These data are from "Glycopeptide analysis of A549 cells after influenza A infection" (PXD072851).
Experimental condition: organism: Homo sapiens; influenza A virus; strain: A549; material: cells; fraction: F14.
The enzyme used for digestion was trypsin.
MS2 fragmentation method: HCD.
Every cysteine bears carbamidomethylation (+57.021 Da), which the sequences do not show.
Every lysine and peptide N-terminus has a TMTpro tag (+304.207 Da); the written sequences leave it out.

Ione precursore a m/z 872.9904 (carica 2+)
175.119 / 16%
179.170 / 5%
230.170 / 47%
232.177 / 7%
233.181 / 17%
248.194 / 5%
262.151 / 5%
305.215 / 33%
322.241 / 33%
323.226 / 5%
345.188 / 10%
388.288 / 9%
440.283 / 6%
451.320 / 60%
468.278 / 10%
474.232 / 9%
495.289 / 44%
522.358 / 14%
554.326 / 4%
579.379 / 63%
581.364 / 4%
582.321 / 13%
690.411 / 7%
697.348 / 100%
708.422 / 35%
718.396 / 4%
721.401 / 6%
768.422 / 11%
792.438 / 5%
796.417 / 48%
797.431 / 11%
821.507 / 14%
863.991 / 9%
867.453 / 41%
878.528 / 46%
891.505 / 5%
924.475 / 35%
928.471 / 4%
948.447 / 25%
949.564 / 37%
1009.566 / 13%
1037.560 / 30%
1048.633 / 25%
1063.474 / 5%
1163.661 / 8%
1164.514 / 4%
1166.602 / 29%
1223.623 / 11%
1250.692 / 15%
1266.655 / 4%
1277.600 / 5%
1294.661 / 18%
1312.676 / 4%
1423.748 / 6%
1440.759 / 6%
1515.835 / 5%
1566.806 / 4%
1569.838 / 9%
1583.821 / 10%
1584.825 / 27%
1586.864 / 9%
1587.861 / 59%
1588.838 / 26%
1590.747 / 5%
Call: W[+3.9949]SDVAGLEGAK [90%]
Protein match: Vacuolar protein sorting-associated protein 4B (VPS4B, O75351)
Residues: 133-143
Taxon: Homo sapiens
Precursor neutral mass: 1743.966 Da
Order not shown by the fragments: none
Peak annotations: 305.215 intact tag; 451.320 y1; 495.289 b1; 522.358 y2; 554.326 a2; 579.379 y3; 582.321 b2; 690.411 y4-H2O; 697.348 b3; 708.422 y4; 768.422 a4; 796.417 b4; 821.507 y5; 863.991 prec-H2O++; 867.453 b5; 878.528 y6; 924.475 b6; 949.564 y7; 1009.566 a7; 1037.560 b7; 1048.633 y8; 1163.661 y9; 1166.602 b8; 1223.623 b9; 1250.692 y10; 1294.661 b10